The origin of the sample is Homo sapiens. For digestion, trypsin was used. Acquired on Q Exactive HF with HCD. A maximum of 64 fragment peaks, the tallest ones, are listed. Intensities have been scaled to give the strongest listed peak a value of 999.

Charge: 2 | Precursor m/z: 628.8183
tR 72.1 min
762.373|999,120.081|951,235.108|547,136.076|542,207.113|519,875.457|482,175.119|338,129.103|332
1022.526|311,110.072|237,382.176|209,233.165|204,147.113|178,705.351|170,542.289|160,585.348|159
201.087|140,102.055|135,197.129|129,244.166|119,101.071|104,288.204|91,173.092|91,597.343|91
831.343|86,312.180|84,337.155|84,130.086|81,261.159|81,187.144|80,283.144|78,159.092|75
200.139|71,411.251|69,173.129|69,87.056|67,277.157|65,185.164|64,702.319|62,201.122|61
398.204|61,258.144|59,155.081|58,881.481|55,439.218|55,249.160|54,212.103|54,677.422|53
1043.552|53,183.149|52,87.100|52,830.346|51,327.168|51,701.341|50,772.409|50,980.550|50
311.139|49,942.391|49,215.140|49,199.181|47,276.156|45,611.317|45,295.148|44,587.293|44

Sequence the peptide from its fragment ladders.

Precursor record: m/z 628.8183 | charge 2+ | neutral mass 1255.622 Da.

y series, C-terminal residue first, counted from water plus a proton (19.018):
y1 175.119: +156.101 = R
y2 312.180: +137.061 = H
y3 411.251: +99.071 = V
y4 542.289: +131.038 = M
y5 705.351: +163.062 = Y
y6 762.373: +57.022 = G
y7 875.457: +113.084 = L/I
y8 1022.526: +147.069 = F
The last y ion falls 234.10 short of MH+, which corresponds to a gap (could be A + Y, or F + S, or H + P, in either order)

b series, reading in from the N-terminus, initial value a proton (1.007):
b2 235.108: +234.101 = a gap (could be A + Y, or F + S, or H + P, in either order)
b3 382.176: +147.068 = F

These singly charged ions give only part of the sequence: {234.101}FLGYMVHR. Mass does not tell L from I, so L stands for either.

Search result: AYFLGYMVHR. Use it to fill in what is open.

- AY: calculated 234.100, observed 234.101
Whole peptide: calculated 1255.617 Da, measured 1255.622.

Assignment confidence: very high
Fragment matches: 175.119 = y1, 312.180 = y2, 411.251 = y3, 542.289 = y4, 705.351 = y5, 762.373 = y6, 875.457 = y7, 1022.526 = y8, 235.108 = b2, 382.176 = b3, 295.148 = y2-NH3, 207.113 = a2, 233.165 = internal FL-CO, 261.159 = internal FL, 283.144 = internal YF-CO, 311.139 = internal YF, 110.072 = imm H, 120.081 = imm F, 136.076 = imm Y